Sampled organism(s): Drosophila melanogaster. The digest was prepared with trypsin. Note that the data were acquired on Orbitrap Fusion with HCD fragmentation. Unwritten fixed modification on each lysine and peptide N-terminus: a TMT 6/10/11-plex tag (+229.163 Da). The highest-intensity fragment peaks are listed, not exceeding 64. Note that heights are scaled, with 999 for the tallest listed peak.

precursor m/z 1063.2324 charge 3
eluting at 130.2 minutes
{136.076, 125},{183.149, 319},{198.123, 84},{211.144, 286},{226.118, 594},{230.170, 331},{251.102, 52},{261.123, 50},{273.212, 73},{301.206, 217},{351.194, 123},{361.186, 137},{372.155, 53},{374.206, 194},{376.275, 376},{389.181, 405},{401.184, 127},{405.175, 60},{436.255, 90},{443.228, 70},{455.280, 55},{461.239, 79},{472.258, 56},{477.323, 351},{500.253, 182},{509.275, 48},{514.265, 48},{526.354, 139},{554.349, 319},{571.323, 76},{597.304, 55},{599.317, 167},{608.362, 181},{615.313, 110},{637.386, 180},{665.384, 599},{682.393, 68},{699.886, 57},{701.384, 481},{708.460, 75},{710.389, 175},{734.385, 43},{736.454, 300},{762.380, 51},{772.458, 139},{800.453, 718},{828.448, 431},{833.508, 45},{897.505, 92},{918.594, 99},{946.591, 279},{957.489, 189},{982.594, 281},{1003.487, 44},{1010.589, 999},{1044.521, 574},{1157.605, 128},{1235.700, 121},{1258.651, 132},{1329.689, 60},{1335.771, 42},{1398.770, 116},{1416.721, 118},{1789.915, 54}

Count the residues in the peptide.
The peptide has 25 residues.

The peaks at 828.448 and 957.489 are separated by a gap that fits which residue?
The difference is 129.041, which corresponds to glutamate (E), residue mass 129.043.

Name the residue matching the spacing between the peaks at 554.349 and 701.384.
Observed difference: 147.035. Matching residue: methionine (M) with oxidation. Residue mass: 147.035.

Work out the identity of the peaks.
ion	m/z
y1 +K	376.275
y2 +T	477.323
y3 +M	608.362
y4 +G	665.384
y5 +Y	828.448
y6 +E	957.489
y7 +S	1044.521
y8 +I	1157.605
y9 +T	1258.651
y10 +A	1329.689
y11 +S	1416.721
y14 +PLY	1789.915
b1 +A	301.206
b3 +PG	455.280
b4 +V	554.349
b5 +M[+15.9949]	701.384
b6 +V	800.453
b7 +P	897.505
b8 +I	1010.589
b10 +PQ	1235.700
b11 +Y	1398.770
b5-CH4SO	637.386
b6-CH4SO	736.454
b7-CH4SO	833.508
b8-CH4SO	946.591
a1	273.212
a4	526.354
a6	772.458
a8	982.594
int. PI-CO	183.149
int. PQ-CO	198.123
int. PI	211.144
int. PQ	226.118
int. YS	251.102
int. YP	261.123
int. YPL	374.206
int. PQY	389.181
int. PGVM[+15.9949]	401.184
int. PIPQ	436.255
int. PLYS	461.239
int. PGVM[+15.9949]V	500.253
int. PGVM[+15.9949]VP	597.304
int. PIPQY	599.317
int. PQYPLY	762.380
imm. Y	136.076
intact tag	230.170

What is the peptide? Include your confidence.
{"APGVM[+15.9949]VPIPQYPLYSATISEYGMTK": "99%"}

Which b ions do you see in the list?
b1, b3, b4, b5, b6, b7, b8, b10 and b11.

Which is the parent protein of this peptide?
alanine transaminase (Alat, Q9VYD9), residues 259 to 283.